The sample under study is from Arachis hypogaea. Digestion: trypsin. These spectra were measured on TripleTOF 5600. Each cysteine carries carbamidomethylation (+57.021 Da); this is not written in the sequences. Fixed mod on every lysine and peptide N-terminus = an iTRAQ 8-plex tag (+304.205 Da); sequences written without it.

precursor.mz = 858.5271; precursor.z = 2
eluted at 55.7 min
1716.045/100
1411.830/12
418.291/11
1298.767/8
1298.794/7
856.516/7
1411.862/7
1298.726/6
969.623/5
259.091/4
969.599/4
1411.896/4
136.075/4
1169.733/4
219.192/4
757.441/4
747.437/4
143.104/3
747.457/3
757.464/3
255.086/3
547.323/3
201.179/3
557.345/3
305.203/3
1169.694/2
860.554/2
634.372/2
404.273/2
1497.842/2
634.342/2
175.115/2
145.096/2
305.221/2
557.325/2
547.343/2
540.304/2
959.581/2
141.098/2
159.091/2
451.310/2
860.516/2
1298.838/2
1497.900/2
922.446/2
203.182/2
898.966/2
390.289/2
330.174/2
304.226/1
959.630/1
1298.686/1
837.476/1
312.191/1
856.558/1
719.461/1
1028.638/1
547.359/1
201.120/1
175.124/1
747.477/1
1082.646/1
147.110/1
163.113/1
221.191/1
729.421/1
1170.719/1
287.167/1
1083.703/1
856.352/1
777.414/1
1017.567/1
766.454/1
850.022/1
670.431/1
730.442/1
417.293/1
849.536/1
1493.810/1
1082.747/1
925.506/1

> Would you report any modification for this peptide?
No, none to report.

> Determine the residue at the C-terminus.
Residue: arginine (R).

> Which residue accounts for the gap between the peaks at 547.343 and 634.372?
The spacing of 87.029 matches serine (S), whose residue mass is 87.032.

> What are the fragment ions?
  330.174 y3-NH3
  418.291 b1
  540.304 y5-NH3
  547.343 b2
  557.345 y5
  634.372 b3
  670.431 y6
  719.461 a4
  747.457 b4
  757.464 y7
  849.536 precursor-H2O²⁺
  850.022 precursor-NH3²⁺
  856.516 y8
  860.554 b5
  969.599 y9
  1028.638 b7-H2O
  1169.733 y11
  1298.767 y12

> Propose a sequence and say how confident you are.
IESILVSLPLTAR (0.99)

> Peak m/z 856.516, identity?
Ion: y8. m/z: 856.516. Corresponds to the last 8 residues (VSLPLTAR), charge 1+.

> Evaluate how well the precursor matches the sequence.
m/z (calc) = 858.5323; error = -6.0 ppm.

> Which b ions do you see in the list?
b1, b2, b3, b4 and b5.

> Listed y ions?
y5, y6, y7, y8, y9, y11 and y12.